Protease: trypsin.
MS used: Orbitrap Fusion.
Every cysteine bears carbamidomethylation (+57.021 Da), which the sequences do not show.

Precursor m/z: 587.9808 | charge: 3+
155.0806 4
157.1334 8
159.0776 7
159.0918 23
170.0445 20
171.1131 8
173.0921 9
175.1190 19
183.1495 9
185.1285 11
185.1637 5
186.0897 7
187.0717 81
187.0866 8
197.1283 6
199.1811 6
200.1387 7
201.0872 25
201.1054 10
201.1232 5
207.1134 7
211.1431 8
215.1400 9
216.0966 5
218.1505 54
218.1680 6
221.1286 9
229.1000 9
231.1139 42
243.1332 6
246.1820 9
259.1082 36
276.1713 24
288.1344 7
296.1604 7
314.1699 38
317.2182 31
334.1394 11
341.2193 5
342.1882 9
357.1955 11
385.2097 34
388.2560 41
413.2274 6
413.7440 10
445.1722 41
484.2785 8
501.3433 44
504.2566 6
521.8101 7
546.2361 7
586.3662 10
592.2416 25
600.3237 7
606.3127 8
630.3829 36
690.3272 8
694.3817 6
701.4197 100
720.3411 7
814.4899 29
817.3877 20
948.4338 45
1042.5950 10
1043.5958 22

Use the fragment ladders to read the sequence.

Precursor neutral mass is 1760.921 Da (m/z 587.9808, charge state 3+).

y series read C-terminus first; origin at water plus a proton (19.018):
y2 218.1505: +199.1327 = tentatively A + K, order unknown
y3 317.2182: +99.0677 = V
y4 388.2560: +71.0378 = A
y5 501.3433: +113.0873 = L/I
y6 630.3829: +129.0396 = E
y7 701.4197: +71.0368 = A
y 1042.5950: +341.1753 = a stretch that the mass alone does not identify
Beyond the last y ion, up to the whole peptide (MH+): 719.33 = a stretch that the mass alone does not identify

b ladder as read from the N-terminus, with a proton (1.007) as the base:
b2 259.1082: +258.1009 = a mass that would fit E + E
b 445.1722: +186.0640 = tentatively W, or A + D, or E + G, order unknown
b 592.2416: +147.0694 = F
b 720.3411: +128.0995 = K
b 817.3877: +97.0466 = P
b 948.4338: +131.0461 = M

Across the two ladders, b 948.4338 to the complement of y 701.4197: 113.08 = L/I

So far the sequence reads [258.1009 Da][186.0640 Da]FKPMLAELAV[199.1327 Da], with masses in place of the unread parts. Mass does not tell L from I, so L stands for either.

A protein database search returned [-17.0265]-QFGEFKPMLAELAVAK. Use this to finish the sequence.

258.1009 = [-17.0265]-QF (calculated 258.100)
186.0640 = GE (calculated 186.064)
199.1327 = AK (calculated 199.132)
The peptide's calculated mass is 1760.917 Da.

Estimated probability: 99%
Marked peaks: 157.1334 is internal LA-CO | 159.0776 is internal GE-CO | 171.1131 is internal AV | 173.0921 is internal AE-CO | 185.1285 is internal LA | 187.0717 is internal GE | 200.1387 is y2-H2O | 201.0872 is internal AE | 201.1054 is internal PM-CO | 201.1232 is y2-NH3 | 215.1400 is internal EL-CO | 218.1505 is y2 | 229.1000 is internal PM | 231.1139 is a2 | 243.1332 is internal EL | 259.1082 is b2 | 276.1713 is internal FK | 288.1344 is a3 | 296.1604 is internal LAE-H2O | 314.1699 is internal LAE | 317.2182 is y3 | 334.1394 is internal FGE | 357.1955 is internal KPM | 385.2097 is internal AELA | 388.2560 is y4 | 445.1722 is b4 | 501.3433 is y5 | 592.2416 is b5 | 630.3829 is y6 | 701.4197 is y7 | 720.3411 is b6 | 817.3877 is b7 | 948.4338 is b8 | 1042.5950 is y10